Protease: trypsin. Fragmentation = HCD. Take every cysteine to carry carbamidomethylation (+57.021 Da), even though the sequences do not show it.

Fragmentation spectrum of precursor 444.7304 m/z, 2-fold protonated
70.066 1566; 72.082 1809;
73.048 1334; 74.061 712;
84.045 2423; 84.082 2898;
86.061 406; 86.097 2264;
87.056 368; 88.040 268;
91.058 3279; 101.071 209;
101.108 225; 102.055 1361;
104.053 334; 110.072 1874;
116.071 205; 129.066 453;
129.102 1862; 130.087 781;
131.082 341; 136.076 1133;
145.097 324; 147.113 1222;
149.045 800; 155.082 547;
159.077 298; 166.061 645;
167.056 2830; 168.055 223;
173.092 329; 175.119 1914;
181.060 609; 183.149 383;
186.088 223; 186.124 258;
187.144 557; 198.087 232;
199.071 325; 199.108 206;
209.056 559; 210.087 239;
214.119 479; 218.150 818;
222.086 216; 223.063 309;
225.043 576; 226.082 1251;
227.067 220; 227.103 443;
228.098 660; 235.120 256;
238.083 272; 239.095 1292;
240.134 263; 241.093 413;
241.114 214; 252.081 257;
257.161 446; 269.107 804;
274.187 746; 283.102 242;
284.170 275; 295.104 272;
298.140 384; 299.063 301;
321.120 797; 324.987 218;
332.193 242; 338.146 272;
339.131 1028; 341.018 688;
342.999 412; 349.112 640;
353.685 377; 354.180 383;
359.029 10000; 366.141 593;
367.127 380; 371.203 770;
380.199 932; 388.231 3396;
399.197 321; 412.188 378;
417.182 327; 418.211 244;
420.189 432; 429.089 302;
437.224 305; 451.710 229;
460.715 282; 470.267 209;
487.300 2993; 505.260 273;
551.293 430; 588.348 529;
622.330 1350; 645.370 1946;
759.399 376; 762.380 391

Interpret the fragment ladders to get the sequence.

Precursor neutral mass is 887.446 Da (m/z 444.7304, charge state 2+).

y series, C-terminal residue first, counted from water plus a proton (19.018):
y1 175.119: +156.101 = R
y2 274.187: +99.068 = V
y3 388.231: +114.044 = N
y4 487.300: +99.069 = V
y5 588.348: +101.048 = T
y6 645.370: +57.022 = G
Last y ion to whole peptide (MH+): 243.08 = possibly D + Q, or E + N, or G + W (order not shown)

These steps get as far as <243.08>GTVNVR, leaving the gaps open.

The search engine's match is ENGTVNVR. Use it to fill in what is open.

243.08 Da is EN, whose residues add up to 243.086.
Its calculated mass is 887.446 Da, and the precursor gives 887.446.

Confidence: 99%
Annotation:
m/z 175.119: y1
m/z 274.187: y2
m/z 388.231: y3
m/z 487.300: y4
m/z 588.348: y5
m/z 645.370: y6
m/z 257.161: y2-NH3
m/z 371.203: y3-NH3
m/z 226.082: b2-H2O
m/z 227.067: b2-NH3
m/z 283.102: b3-H2O
m/z 102.055: a1
m/z 72.082: Imm-V
m/z 74.061: Imm-T
m/z 84.045: Imm-E-H2O
m/z 87.056: Imm-N